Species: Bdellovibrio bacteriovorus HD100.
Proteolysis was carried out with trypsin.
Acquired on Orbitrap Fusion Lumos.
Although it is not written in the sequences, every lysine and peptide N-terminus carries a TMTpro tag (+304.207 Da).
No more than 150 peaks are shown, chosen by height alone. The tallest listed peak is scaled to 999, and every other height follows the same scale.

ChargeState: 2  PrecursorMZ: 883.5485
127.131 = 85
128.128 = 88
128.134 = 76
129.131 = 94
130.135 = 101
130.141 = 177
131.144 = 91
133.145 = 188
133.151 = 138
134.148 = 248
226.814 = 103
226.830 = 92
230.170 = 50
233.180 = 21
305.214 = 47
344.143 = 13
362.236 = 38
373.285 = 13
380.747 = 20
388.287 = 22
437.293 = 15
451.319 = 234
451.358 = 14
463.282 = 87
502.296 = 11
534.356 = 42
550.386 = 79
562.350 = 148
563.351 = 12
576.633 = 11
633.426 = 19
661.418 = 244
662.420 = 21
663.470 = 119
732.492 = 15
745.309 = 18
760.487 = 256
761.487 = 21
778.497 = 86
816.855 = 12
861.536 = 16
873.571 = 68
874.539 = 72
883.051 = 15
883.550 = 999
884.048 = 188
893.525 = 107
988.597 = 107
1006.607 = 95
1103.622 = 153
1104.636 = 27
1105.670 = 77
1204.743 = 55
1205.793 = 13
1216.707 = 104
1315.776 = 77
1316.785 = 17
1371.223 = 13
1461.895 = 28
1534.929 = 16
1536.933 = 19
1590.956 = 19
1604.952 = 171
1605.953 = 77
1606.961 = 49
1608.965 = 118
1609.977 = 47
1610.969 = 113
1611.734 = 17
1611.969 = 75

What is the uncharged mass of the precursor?
The neutral mass is 1765.082 Da, from (m/z − 1.00728) × 2.

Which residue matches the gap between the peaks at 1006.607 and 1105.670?
That is a gap of 99.063, so it matches valine (V) (residue mass 99.068).

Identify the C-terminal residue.
K = lysine.

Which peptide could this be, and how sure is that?
GTVVVIDDLVK [99%]

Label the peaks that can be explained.
ion	m/z
reporter	127.131
reporter	128.128
reporter	128.134
reporter	129.131
reporter	130.135
reporter	130.141
reporter	131.144
reporter	133.145
reporter	133.151
reporter	134.148
tag ion	305.214
int(IDD)	344.143
b_1	362.236
y_1	451.319
b_2	463.282
a_3	534.356
y_2	550.386
b_3	562.350
b_3 13C	563.351
a_4	633.426
b_4	661.418
b_4 13C	662.420
y_3	663.470
a_5	732.492
b_5	760.487
b_5 13C	761.487
y_4	778.497
b_6	873.571
parent-H2O(2+)	874.539
parent(2+)	883.550
parent(2+) 13C	884.048
y_5	893.525
b_7	988.597
y_6	1006.607
b_8	1103.622
y_7	1105.670
y_8	1204.743
b_9	1216.707
b_10	1315.776
b_10 13C	1316.785

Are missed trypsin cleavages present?
No site was missed.

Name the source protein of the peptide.
D-3-phosphoglycerate dehydrogenase (serA, Q6MJ91), residues 233 to 243.